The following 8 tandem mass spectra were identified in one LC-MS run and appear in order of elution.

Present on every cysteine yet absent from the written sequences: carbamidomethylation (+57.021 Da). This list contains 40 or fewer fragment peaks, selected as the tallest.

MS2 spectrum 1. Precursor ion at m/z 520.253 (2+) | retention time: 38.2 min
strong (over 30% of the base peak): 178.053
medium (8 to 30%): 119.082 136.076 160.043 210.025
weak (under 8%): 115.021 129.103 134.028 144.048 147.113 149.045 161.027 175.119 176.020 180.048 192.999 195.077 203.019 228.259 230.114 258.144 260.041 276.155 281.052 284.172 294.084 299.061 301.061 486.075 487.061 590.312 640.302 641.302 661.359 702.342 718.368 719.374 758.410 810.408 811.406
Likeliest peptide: TGYQALCAR
Confidence: 90%
Marked peaks: 136.076: Imm-Y | 175.119: y1+ | 590.312: y5+ | 718.368: y6+

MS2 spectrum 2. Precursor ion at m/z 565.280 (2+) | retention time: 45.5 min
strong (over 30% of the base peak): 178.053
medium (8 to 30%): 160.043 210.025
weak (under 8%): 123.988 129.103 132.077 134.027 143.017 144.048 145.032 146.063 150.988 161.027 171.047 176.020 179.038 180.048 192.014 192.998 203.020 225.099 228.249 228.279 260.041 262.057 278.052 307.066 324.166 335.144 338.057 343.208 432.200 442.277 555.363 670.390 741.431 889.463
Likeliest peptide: GTDDADLVPAR
Confidence: 90%
Marked peaks: 343.208: y3+ | 442.277: y4+ | 555.363: y5+ | 670.390: y6+ | 741.431: y7+

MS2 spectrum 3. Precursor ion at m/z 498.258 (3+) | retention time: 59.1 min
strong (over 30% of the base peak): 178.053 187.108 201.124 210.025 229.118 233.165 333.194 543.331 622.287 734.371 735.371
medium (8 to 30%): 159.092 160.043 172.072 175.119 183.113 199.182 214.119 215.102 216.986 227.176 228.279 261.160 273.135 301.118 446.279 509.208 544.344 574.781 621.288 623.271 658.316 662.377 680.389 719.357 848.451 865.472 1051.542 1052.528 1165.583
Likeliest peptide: IDVNGENAHPLWK
Confidence: 99%
Marked peaks: 159.092: Imm-W | 201.124: a2+ | 229.118: b2+ | 301.118: internal NGE | 333.194: y2+ | 446.279: y3+ | 543.331: y4+ | 574.781: y10-NH3++ | 680.389: y5+ | 848.451: y7-NH3+ | 865.472: y7+ | 1051.542: y9+ | 1165.583: y10+

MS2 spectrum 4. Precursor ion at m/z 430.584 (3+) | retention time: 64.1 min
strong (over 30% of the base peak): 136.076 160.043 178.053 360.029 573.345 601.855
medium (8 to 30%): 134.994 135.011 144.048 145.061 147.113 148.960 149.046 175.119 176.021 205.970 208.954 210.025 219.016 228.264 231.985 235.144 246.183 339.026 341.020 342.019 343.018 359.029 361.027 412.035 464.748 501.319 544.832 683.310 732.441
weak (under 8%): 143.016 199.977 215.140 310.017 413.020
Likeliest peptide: SGGSLRPFVLTR
Confidence: 99%
Marked peaks: 145.061: b2+ | 175.119: y1+ | 501.319: y8++ | 544.832: y9++ | 573.345: y10++ | 601.855: y11++ | 732.441: y6+

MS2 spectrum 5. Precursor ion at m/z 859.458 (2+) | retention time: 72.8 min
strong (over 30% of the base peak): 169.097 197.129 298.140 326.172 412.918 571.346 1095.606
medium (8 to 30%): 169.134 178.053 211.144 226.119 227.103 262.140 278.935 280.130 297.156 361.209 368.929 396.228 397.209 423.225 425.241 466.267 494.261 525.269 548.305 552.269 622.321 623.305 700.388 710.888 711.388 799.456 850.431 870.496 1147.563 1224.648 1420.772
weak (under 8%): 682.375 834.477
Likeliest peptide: APEPVEPQAVEPIVDK
Confidence: 99%
Marked peaks: 169.097: b2+ | 169.134: internal PV-CO | 197.129: internal PV | 211.144: internal PI | 226.119: internal PQ | 227.103: internal PE | 262.140: y2+ | 280.130: b3-H2O+ | 297.156: internal PQA | 298.140: b3+ | 326.172: internal EPV | 361.209: y3+ | 396.228: internal PQAV | 397.209: internal AVEP | 423.225: internal PEPV | 425.241: internal PIVD | 466.267: a5+ | 494.261: b5+ | 525.269: internal PQAVE | 548.305: y10++ | 552.269: internal PEPVE | 571.346: y5+ | 622.321: internal PVEPQA | 623.305: b6+ | 682.375: y6-H2O+ | 700.388: y6+ | 710.888: y13++ | 711.388: y13++ iso1 | 799.456: y7+ | 870.496: y8+ | 1095.606: y10+ | 1147.563: b11+ | 1224.648: y11+ | 1420.772: y13+

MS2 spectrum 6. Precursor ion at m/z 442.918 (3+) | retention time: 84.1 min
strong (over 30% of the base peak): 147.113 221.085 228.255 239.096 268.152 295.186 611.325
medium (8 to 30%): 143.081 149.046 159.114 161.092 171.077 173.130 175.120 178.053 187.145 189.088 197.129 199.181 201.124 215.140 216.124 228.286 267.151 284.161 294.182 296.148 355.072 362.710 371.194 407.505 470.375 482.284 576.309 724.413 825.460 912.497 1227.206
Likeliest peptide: STILSTLEGHLR
Confidence: 99%
Marked peaks: 161.092: a2+ | 171.077: b2-H2O+ | 175.120: y1+ | 189.088: b2+ | 284.161: b3-H2O+ | 362.710: y6++ | 482.284: y4+ | 611.325: y5+ | 724.413: y6+ | 825.460: y7+ | 912.497: y8+

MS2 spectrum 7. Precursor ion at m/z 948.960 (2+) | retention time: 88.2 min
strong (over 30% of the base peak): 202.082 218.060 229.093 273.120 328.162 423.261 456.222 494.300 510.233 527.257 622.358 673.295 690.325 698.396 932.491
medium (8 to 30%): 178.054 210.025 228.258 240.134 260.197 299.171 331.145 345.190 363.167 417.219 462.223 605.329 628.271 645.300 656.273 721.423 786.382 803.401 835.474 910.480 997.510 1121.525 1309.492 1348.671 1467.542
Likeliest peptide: SNAIYNLNNAFNVAEDK
Confidence: 90%
Marked peaks: 202.082: b2+ | 273.120: b3+ | 462.223: y4+ | 645.300: b6-H2O+ | 1121.525: y10+ | 1348.671: y12+

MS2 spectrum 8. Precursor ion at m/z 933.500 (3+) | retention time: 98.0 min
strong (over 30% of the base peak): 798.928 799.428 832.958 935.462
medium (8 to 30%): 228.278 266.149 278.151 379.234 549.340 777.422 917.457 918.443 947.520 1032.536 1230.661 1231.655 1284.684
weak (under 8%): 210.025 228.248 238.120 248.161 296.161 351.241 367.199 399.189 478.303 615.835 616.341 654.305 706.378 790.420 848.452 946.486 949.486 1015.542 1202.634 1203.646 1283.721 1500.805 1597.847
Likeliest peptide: VAPPAIPTEAPASPPTAPAITEDVASVTK
Confidence: 90%
Marked peaks: 248.161: y2+ | 266.149: internal APP | 278.151: internal PPT-H2O | 296.161: internal PPT | 367.199: internal PPTA | 379.234: internal PPAI | 399.189: internal PTEA | 549.340: b6+ | 615.835: y12++ | 616.341: y12++ iso1 | 790.420: y16-NH3++ | 798.928: y16++ | 799.428: y16++ iso1 | 947.520: b10+ | 949.486: y9+ | 1202.634: b13+ | 1203.646: b13+ iso1 | 1230.661: y12+ | 1231.655: y12+ iso1

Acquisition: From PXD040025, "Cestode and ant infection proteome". The origin of the sample is Temnothorax nylanderi. Digestion enzyme: trypsin. MS2 spectra: HCD, acquired on Q Exactive HF.